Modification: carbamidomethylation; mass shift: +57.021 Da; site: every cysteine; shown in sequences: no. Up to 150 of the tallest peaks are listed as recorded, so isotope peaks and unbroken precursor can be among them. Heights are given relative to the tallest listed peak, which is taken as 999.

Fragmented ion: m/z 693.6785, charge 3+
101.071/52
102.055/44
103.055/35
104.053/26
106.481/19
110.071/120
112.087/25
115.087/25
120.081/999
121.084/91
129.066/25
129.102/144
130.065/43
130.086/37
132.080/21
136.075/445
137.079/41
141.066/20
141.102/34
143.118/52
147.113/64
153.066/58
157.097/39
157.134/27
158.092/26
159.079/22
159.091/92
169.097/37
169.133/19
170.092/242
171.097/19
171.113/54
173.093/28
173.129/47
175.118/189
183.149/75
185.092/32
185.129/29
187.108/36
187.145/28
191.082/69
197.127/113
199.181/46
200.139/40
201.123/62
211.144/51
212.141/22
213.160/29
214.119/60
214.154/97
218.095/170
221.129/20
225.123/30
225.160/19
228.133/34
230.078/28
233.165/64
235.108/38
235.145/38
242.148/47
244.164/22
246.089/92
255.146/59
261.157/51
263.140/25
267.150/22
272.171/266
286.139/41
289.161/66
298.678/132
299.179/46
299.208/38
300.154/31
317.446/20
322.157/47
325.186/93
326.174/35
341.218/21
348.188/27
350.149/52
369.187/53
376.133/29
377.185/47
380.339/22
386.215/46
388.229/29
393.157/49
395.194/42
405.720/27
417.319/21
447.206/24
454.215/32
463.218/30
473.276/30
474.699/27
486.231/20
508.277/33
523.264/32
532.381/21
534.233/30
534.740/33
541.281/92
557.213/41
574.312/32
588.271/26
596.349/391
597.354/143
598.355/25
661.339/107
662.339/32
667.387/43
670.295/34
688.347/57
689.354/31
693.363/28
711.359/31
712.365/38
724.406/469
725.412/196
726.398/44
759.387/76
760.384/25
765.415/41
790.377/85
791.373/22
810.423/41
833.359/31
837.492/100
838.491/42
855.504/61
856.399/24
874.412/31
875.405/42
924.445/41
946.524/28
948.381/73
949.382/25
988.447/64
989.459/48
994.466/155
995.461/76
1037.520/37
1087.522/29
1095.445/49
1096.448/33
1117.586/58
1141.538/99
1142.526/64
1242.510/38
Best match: M[+15.9949]TGNHIYDFFLGAPLNPR
Estimated confidence: 98%
Modifications: oxidation on M1
Theoretical neutral mass: 2078.0044 Da
Intensity explained: 52%
Observed mass: 2078.014 Da
Residues whose order the peaks leave open: M1-H5, P14-L15
Annotation: int GA-CO = 101.071 | M immonium = 104.053 | H immonium = 110.071 | R-NH3 immonium = 112.087 | F immonium = 120.081 | F immonium+i = 121.084 | int GA = 129.066 | Y immonium = 136.075 | Y immonium+i = 137.079 | int AP-CO = 141.102 | int LG-CO = 143.118 | y1-NH3 = 158.092 | int AP = 169.097 | int LG = 171.113 | y1 = 175.118 | int PL-CO = 183.149 | b2-CH4SO = 185.092 | int LN-CO = 200.139 | int PL = 211.144 | int LN = 228.133 | int FL-CO = 233.165 | int LGA = 242.148 | y2-NH3 = 255.146 | int FL = 261.157 | y2 = 272.171 | y5(2+) = 298.678 | y5(2+)+i = 299.179 | int PLN = 325.186 | y3-NH3 = 369.187 | y3 = 386.215 | b8(2+) = 474.699 | b5 = 557.213 | y5 = 596.349 | y5+i = 597.354 | y5+2i = 598.355 | y6 = 667.387 | b6 = 670.295 | y7 = 724.406 | y7+i = 725.412 | b7 = 833.359 | y8 = 837.492 | y8+i = 838.491 | b8 = 948.381 | b8+i = 949.382 | b9 = 1095.445 | b9+i = 1096.448 | b10 = 1242.510

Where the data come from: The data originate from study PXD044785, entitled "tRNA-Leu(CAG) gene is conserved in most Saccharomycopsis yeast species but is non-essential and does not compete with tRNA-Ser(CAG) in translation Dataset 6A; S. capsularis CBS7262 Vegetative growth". The sample was sourced from Saccharomycopsis capsularis. Conditions of this sample: strain: CBS7262; material: cells; time: vegetative growth, 3 days; medium: YPD agar. Protein cleavage by trypsin. Fragmentation: HCD; instrument: Q Exactive.